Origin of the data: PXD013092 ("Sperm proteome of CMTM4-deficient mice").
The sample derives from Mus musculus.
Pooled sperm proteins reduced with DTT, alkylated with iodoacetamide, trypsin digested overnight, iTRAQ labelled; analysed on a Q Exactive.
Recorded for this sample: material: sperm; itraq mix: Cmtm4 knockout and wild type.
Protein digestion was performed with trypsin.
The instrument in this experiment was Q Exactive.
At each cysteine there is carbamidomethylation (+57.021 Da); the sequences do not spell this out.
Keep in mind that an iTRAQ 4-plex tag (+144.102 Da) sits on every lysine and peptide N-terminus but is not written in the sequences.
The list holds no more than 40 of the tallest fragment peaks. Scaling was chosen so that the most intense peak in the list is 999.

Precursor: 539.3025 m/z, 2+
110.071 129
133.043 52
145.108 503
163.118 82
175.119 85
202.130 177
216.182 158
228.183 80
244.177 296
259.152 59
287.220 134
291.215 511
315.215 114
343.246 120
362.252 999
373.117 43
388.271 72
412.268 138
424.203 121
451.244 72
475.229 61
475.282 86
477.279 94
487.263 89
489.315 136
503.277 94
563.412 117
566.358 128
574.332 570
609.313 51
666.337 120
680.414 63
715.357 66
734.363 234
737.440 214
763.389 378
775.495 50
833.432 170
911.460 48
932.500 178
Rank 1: GLPGGTCK (near certain)
PTMs: only the fixed ones; Elemental formula: C40[13C]6H80N12[15N]2O13S; Calculated mass: 1076.5892 Da; Explained intensity: 33%; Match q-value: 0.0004; Protein's organism: Mus musculus; Order not fixed by the main ion series: G5-T6
Fragment ions:
y1 +K	291.215
y2 +C	451.244
y4 +GT	609.313
y5 +G	666.337
y6 +P	763.389
b1 +G	202.130
b2 +L	315.215
b3 +P	412.268
a2	287.220
imm(C(cam))	133.043
whole tag	145.108